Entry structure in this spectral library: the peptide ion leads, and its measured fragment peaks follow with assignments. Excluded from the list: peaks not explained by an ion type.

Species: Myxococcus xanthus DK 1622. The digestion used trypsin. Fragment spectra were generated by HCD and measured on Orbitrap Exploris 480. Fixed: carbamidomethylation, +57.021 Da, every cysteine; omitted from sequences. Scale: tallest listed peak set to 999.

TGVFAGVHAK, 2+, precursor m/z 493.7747
258.145 312 b3
294.156 40 internal-GVH
337.199 35 y3-H2O
355.209 179 y3
414.741 74 y8++
443.251 51 y9++
476.247 24 b5
484.769 61 precursor-H2O++
485.261 30 precursor-NH3++
511.300 304 y5
582.336 522 y6
729.405 999 y7
828.475 92 y8
885.495 78 y9
Confidence in the match: very strong

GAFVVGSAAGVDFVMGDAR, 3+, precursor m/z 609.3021
263.103 69 internal-DF
276.134 529 b3
287.137 67 internal-GSAA
347.209 142 a4
375.203 339 b4
418.205 559 y4
474.272 85 b5
549.245 999 y5
648.313 467 y6
671.355 81 b8-H2O
689.358 77 b8
760.398 71 b9
795.382 290 y7
910.408 520 y8
1009.484 68 y9
1031.515 76 b12
1066.497 291 y10
Confidence in the match: very strong

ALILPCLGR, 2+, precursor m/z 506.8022
258.092 24 internal-PC
298.213 302 b3
301.658 224 y5++
345.227 14 y3
358.200 73 y6++
585.286 39 y5-NH3
602.308 999 y5
715.392 391 y6
828.479 283 y7
Confidence in the match: very strong

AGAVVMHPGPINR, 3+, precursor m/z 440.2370
250.154 11 y4++
269.106 142 internal-MH
270.181 35 internal-AVV
271.177 60 a4
289.163 10 y2
299.173 32 b4
327.192 130 y6++
368.175 164 internal-VMH
395.720 189 y7++
461.240 75 y8++
467.243 39 internal-VVMH
499.300 48 y4
510.774 211 y9++
556.320 99 y5
560.308 157 y10++
595.827 74 y11++
624.337 172 y12++
636.346 43 y6-NH3
653.373 999 y6
773.406 11 y7-NH3
790.432 144 y7
921.472 98 y8
1020.541 28 y9
Confidence in the match: strong